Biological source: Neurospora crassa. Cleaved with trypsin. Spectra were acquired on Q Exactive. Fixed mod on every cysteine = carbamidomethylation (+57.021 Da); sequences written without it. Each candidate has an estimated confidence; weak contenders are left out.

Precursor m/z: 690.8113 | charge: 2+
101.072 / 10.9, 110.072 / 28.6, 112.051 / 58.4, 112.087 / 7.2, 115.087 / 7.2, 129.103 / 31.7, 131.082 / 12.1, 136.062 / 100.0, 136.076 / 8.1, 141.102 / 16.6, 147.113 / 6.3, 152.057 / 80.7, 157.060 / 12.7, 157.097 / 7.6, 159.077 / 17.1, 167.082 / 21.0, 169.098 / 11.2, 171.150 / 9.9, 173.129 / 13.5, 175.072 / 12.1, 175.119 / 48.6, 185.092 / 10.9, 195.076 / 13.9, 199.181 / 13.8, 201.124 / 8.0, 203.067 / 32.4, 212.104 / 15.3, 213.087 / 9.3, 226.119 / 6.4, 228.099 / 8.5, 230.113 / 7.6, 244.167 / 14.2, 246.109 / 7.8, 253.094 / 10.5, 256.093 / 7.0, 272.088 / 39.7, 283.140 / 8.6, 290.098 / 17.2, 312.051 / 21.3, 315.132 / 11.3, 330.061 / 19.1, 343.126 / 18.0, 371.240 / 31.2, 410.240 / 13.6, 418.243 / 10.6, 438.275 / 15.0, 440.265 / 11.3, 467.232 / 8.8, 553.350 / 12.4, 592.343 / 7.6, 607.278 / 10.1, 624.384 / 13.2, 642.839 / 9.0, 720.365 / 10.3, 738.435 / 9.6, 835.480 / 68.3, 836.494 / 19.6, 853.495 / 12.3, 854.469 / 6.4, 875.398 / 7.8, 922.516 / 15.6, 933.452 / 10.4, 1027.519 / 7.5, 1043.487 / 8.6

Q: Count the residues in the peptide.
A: A total of 13 residues.

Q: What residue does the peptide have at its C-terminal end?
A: R = arginine.

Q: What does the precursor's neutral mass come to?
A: That works out to 1379.608 Da: (m/z − 1.00728) × 2.

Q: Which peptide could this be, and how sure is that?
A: SDSASPNALS[Phospho]PVR (prob. 0.99)

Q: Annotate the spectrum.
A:
mz,ion
112.09,immonium R-NH3
175.07,a2
175.12,y1
203.07,b2
228.10,SAS-H2O internal
246.11,SAS internal
272.09,b3-H2O
283.14,PNA internal
290.10,b3
343.13,b4-H2O
371.24,y3
418.24,y8-H3PO4++
440.27,y4-H3PO4
467.23,y8++
553.35,y5-H3PO4
624.38,y6-H3PO4
835.48,y8-H3PO4
922.52,y9-H3PO4
933.45,y8

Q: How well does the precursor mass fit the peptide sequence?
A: From the calculated m/z, 690.8114, an error of -0.1 ppm follows.

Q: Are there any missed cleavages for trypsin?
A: No.

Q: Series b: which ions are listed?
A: b2 and b3.

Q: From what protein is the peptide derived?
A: GTP binding protein (bud4, U9W4W6), residues 364 to 376.